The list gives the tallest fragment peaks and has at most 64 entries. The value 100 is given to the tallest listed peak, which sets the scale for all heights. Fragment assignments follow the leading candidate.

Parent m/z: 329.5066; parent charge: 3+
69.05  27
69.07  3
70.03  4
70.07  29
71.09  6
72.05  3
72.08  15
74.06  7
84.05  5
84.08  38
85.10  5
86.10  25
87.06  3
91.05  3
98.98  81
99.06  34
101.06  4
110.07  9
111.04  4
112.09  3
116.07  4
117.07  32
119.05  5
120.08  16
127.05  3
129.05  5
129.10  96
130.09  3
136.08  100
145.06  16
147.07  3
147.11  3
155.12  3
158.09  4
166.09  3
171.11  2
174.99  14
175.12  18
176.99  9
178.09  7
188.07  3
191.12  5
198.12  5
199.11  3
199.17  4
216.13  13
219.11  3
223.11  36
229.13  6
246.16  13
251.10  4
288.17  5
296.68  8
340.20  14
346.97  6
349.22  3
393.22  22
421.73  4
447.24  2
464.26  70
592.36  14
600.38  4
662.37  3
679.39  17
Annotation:
ion	m/z
y1 +R	175.12
y2 +A	246.16
y3 +F	393.22
y4 +A	464.26
y5 +K	592.36
y5^2+	296.68
y6 +S	679.39
y6^2+	340.20
y7^2+ +Y	421.73
b2 +GS	145.06
y1-NH3	158.09
y2-NH3	229.13
y4-NH3	447.24
y5-NH3^2+	288.17
y6-NH3	662.37
b2-H2O	127.05
a2	117.07
Imm-K-NH3	84.08
Imm-R-NH3	112.09
Imm-F	120.08
Imm-Y	136.08
Best match: GSYSKAFAR
How sure: almost certain
Mods: none
Elemental formula: C44H67N13O13
Mass error: -0.2 ppm
Share of listed intensity explained: 44%
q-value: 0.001
Source protein: RNA polymerase II-associated protein 3 (RPAP3, Q9H6T3)
Protein positions: 347-355
Species: Homo sapiens
Order not fixed by the main ion series: G1-S2

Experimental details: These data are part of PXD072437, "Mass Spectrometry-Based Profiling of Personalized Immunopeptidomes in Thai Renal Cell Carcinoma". The analysed material came from Homo sapiens. Tissue pulverised and lysed; HLA class I complexes immunopurified with W6/32 antibody on Protein G; peptides eluted in 10% acetic acid; offline RP-HPLC into 11 pooled fractions; nano LC-MS/MS on Q Exactive, label-free. Sample details: material: kidney tumour tissue; clinical group: renal cell carcinoma; extract: HLA class I immunopeptides (W6/32 immunoprecipitation); fraction: 11. Data were acquired on peptides that had not been treated with a protease. Acquired on Q Exactive HF.